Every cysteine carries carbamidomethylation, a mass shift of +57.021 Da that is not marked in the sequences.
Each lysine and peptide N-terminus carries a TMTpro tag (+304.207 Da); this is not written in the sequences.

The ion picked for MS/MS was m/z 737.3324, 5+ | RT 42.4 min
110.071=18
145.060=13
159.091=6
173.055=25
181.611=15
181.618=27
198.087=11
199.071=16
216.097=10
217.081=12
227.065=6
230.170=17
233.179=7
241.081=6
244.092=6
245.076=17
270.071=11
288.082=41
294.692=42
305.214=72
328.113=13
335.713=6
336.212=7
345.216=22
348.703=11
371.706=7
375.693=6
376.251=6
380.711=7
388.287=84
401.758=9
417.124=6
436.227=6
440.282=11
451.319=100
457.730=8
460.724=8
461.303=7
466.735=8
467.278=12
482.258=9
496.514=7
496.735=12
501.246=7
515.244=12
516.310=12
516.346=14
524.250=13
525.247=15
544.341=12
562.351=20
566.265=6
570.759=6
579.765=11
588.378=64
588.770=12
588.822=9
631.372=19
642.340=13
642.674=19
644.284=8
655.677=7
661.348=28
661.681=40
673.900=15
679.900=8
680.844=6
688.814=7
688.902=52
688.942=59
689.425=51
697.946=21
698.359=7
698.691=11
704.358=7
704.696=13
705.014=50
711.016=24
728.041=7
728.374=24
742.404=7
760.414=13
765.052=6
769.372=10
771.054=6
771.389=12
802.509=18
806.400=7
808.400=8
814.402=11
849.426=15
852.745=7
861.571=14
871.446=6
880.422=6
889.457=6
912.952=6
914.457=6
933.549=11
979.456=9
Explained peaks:
y1 +K 451.319
y2 +H 588.378
y2²⁺ 294.692
y3 +T 689.425
y3²⁺ 345.216
y4 +L 802.509
y4²⁺ 401.758
y5 +M 933.549
y5²⁺ 467.278
y7²⁺ +NE 588.822
b9²⁺ 814.402
y3-H2O²⁺ 336.212
y9-H3PO4²⁺ 680.844
H immonium 110.071
cleaved tag 305.214
Proposed sequence: DGDEKTDEEAEGPY[+79.9663]S[+79.9663]DNEMLTHK (fair, 65%) / DGDEKT[+79.9663]DEEAEGPYS[+79.9663]DNEMLTHK (speculative, 20%)
Protein: Receptor expression-enhancing protein 3 (REEP3, Q6NUK4)
Precursor neutral mass: 3681.626 Da

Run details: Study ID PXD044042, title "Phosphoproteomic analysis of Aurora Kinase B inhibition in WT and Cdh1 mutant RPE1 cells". The sample under study is from Homo sapiens. Experimental condition: strain: RPE1; material: cells; tmt mix: wild type and Cdh1 mutant, barasertib and untreated. Proteolytic enzyme: trypsin. Spectra from Orbitrap Eclipse, fragmentation method HCD.